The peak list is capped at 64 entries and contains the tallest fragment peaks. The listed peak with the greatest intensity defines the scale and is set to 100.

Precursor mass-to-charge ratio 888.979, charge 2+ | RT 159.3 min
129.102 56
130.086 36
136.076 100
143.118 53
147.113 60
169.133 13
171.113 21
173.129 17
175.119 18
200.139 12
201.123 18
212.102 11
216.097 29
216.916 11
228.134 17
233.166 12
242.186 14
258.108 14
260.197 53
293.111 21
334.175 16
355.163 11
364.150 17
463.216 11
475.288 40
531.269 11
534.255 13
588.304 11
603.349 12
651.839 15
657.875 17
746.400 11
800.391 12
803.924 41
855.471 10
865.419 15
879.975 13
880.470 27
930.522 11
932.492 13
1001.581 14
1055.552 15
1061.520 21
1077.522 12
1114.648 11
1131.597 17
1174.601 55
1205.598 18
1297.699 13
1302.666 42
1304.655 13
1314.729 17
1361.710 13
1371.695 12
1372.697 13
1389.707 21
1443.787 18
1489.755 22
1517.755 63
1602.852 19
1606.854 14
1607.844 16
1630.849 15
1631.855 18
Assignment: AVYEAELRELQSQIK
Posterior probability: 0.99
Other candidates: -
PTMs: none | Calculated monoisotopic mass: 1775.9418 Da | Intensity explained: 79% | Bond coverage: 13 of 14 | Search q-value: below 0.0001 | Taxon: Danio rerio | Precursor neutral mass: 1775.943 Da | Order not fixed by the main ion series: A1-V2
Identified fragments:
y1-H2O	129.102
y1-NH3	130.086
imm(Y)	136.076
a2	143.118
y1	147.113
b2	171.113
internal QS	216.097
y2-H2O	242.186
y2	260.197
internal YE	293.111
b3	334.175
internal YEA	364.150
b4	463.216
y4	475.288
b9++	531.269
b5	534.255
y5	603.349
b11++	651.839
y11++	657.875
y13++	803.924
precursor-H2O++	879.975
precursor-NH3++	880.470
b8	932.492
y8	1001.581
b9	1061.520
y9	1114.648
b10	1174.601
y11-NH3	1297.699
b11	1302.666
y11	1314.729
a12	1361.710
b12-H2O	1371.695
b12-NH3	1372.697
b12	1389.707
y12	1443.787
a13	1489.755
b13	1517.755
a14	1602.852
y13	1606.854
y13 isotope	1607.844
b14	1630.849
b14 isotope	1631.855

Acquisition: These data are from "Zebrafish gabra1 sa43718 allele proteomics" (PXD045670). The sample was taken from Danio rerio. Conditions of this sample: material: whole brain homogenate. Digestion: trypsin. Instrument | Q Exactive.